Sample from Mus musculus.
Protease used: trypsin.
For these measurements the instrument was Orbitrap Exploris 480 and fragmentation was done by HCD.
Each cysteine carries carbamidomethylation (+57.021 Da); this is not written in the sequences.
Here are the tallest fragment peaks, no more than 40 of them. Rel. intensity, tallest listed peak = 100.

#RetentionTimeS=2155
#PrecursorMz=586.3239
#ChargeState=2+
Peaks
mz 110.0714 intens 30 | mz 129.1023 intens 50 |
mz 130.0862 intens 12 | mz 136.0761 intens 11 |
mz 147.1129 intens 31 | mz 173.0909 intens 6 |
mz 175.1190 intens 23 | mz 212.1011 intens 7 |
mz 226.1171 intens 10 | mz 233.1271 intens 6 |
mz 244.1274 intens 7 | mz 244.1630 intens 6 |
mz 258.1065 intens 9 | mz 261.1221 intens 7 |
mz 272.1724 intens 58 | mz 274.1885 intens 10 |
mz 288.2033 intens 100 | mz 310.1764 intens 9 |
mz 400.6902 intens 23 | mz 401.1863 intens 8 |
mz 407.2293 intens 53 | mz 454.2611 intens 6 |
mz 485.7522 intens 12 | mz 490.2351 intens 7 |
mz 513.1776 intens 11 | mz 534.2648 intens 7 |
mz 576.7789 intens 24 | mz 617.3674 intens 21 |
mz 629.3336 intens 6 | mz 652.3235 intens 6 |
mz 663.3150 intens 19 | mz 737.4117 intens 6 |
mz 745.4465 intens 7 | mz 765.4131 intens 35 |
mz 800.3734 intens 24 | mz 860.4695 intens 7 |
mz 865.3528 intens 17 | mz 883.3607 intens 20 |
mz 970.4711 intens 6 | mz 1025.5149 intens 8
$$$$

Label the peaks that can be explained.
147.1129 = y1, 310.1764 = y2, 407.2293 = y3, 617.3674 = y5, 652.3235 = b6, 765.4131 = b7, 129.1023 = y1-H2O, 130.0862 = y1-NH3, 136.0761 = Y immonium

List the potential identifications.
[Gln->pyro-Glu]-QSLDKPIPYK
Chance of being right: 99%

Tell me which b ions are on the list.
b6 and b7.

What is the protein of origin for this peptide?
E3 ubiquitin-protein ligase RNF213 (Rnf213, E9Q555), residues 410 to 419.

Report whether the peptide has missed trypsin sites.
It has none.

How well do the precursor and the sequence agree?
m/z calculated: 586.3215. Resulting error: +4.1 ppm.